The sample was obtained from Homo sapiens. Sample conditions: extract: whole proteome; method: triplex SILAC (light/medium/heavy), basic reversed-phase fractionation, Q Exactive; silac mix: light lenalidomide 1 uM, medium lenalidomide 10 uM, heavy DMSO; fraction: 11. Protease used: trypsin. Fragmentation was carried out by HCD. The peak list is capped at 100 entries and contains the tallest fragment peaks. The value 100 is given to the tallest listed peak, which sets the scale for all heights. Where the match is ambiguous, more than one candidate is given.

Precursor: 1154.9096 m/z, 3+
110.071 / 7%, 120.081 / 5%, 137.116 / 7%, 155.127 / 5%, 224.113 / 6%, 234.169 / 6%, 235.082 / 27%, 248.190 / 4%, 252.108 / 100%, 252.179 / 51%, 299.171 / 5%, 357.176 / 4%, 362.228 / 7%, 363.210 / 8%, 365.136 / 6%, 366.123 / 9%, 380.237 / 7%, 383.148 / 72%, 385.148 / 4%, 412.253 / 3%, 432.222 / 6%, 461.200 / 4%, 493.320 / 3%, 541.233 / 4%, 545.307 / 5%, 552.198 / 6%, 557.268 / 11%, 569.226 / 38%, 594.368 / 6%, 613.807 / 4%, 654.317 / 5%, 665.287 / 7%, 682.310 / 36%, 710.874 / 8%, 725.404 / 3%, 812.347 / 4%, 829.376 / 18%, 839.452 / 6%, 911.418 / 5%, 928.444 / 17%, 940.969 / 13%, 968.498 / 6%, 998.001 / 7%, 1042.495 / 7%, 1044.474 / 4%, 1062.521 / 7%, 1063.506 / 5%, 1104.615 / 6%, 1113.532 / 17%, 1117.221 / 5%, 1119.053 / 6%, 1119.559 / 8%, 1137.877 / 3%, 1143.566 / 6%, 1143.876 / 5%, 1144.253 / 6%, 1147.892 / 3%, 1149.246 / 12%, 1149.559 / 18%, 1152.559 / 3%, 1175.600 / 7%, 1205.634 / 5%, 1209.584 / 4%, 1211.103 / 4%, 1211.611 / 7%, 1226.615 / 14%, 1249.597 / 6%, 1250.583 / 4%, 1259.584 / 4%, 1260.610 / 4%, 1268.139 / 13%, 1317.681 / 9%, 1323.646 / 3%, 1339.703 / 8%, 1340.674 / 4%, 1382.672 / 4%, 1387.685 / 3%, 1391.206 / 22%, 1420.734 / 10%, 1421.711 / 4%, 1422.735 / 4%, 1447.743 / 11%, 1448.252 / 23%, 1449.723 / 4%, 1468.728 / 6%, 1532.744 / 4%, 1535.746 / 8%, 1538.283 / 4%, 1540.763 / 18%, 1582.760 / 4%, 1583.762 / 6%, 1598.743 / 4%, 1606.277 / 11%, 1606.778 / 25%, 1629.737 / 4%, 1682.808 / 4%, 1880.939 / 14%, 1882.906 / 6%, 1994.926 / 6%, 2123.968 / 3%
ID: NHMWIFVNALIENPTFDSQTKENM[Oxidation]TLQPK
Reliability: very likely
Precursor mass error: +9.3 ppm; Explained intensity: 72%; Backbone bonds with an ion: 16 of 28; Source protein: DNA topoisomerase 2-alpha (TOP2A, P11388); Position in protein: 358-386; Protein's organism: Homo sapiens; Precursor neutral mass: 3461.707 Da
Ion assignments:
y(10)	1205.634
y(12)	1420.734
y(13)	1535.746
y(14)	1682.808
y(16)	1880.939
y(16)^2	940.969
y(17)	1994.926
y(18)	2123.968
y(19)^2	1119.053
y(20)^2	1175.600
y(21)^2	1211.103
y(22)^2	1268.139
y(23)^2	1317.681
y(24)^2	1391.206
y(25)^2	1447.743
y(26)^2	1540.763
y(27)^2	1606.277
b(2)	252.108
b(3)	383.148
b(4)	569.226
b(5)	682.310
b(6)	829.376
b(7)	928.444
b(8)	1042.495
b(9)	1113.532
b(9)^2	557.268
b(10)	1226.615
b(10)^2	613.807
b(11)	1339.703
b(12)	1468.728
b(13)	1582.760
y(24)-NH3^2	1382.672
b(2)-NH3	235.082
b(3)-H2O	365.136
b(3)-NH3	366.123
b(4)-NH3	552.198
b(5)-NH3	665.287
b(6)-NH3	812.347
b(7)-NH3	911.418
b(10)-NH3	1209.584
a(2)	224.113
a(4)	541.233
a(5)	654.317
parent-NH3^3	1149.246
int NAL	299.171
int IEN	357.176
int NALI	412.253
int FVNA	432.222
int PTFD	461.200
immonium H	110.071
immonium F	120.081
y(19)^2 iso1	1119.559
y(21)^2 iso1	1211.611
y(25)^2 iso1	1448.252
b(13) iso1	1583.762
y(27)^2 iso1	1606.778